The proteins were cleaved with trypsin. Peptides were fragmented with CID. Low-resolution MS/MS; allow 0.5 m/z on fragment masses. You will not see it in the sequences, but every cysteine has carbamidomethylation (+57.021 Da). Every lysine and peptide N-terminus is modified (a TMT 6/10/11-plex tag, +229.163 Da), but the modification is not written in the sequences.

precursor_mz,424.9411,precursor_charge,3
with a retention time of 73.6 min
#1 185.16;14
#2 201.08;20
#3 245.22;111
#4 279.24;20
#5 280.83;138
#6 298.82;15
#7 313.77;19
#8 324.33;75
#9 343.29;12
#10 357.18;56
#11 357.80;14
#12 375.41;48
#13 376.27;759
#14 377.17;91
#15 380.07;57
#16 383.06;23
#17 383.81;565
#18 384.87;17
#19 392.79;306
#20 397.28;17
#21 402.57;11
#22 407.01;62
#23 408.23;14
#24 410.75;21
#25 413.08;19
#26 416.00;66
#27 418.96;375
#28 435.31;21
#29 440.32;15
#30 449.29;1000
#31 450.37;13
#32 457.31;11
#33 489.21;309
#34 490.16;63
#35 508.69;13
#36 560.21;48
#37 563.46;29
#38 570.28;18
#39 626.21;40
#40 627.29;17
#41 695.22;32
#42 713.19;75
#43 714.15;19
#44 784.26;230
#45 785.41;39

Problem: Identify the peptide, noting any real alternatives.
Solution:
  IPWSALK	99%

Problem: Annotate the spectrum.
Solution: 376.27 = y1 +K, 489.21 = y2 +L, 245.22 = y2++, 560.21 = y3 +A, 280.83 = y3++, 324.33 = y4++ +S, 626.21 = b3 +IPW, 713.19 = b4 +S, 357.18 = b4++, 784.26 = b5 +A, 392.79 = b5++, 449.29 = b6++ +L, 695.22 = b4-H2O, 383.81 = b5-H2O++, 418.96 = p-H2O+++, 377.17 = y1 13C, 490.16 = y2 13C, 627.29 = b3 13C, 714.15 = b4 13C, 785.41 = b5 13C